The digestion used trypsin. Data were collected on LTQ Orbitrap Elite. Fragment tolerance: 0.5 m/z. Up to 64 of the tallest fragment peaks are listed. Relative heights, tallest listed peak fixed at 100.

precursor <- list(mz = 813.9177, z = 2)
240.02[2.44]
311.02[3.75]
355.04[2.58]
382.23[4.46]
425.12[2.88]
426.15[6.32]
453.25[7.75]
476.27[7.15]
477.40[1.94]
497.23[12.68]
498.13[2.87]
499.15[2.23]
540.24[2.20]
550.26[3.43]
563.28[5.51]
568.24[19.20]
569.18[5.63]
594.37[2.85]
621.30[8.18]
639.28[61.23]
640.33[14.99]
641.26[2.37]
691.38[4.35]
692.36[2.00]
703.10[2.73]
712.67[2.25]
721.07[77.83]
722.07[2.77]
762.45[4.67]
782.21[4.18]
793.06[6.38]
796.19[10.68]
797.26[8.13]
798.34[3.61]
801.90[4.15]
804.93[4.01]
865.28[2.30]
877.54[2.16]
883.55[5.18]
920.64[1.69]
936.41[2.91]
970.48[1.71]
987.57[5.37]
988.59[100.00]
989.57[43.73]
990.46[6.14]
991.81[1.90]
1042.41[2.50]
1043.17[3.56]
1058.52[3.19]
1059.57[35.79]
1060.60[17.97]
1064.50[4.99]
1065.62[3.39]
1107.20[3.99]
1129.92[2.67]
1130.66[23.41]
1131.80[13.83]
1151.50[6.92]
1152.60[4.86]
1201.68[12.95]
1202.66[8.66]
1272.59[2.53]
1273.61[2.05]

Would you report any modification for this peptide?
Yes, this peptide carries a SILAC label on K18.

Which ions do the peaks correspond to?
476.27 y4; 563.28 y5; 691.38 y7; 762.45 y8; 988.59 y10; 1059.57 y11; 1130.66 y12; 1201.68 y13; 1272.59 y14; 721.07 y16 2+; 355.04 b4; 426.15 b5; 497.23 b6; 568.24 b7; 639.28 b8; 865.28 b10; 936.41 b11; 1064.50 b13; 1151.50 b14; 970.48 y10-H2O; 1042.41 y11-NH3; 550.26 b7-H2O; 621.30 b8-H2O; 540.24 a7; 804.93 precursor-H2O 2+; 477.40 y4 iso1; 498.13 b6 iso1; 569.18 b7 iso1; 640.33 b8 iso1; 692.36 y7 iso1; 989.57 y10 iso1; 1060.60 y11 iso1; 1065.62 b13 iso1; 1131.80 y12 iso1; 1152.60 b14 iso1; 1202.66 y13 iso1; 1273.61 y14 iso1

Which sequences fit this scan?
GEPAAAAAPEAGASPVEK[+4.0251]
Confidence in the match: 99%

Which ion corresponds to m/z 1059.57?
m/z 1059.57: y11, the last 11 residues (APEAGASPVEK), charge 1+.

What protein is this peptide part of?
Myristoylated alanine-rich C-kinase substrate (MARCKS, P29966), residues 88 to 105.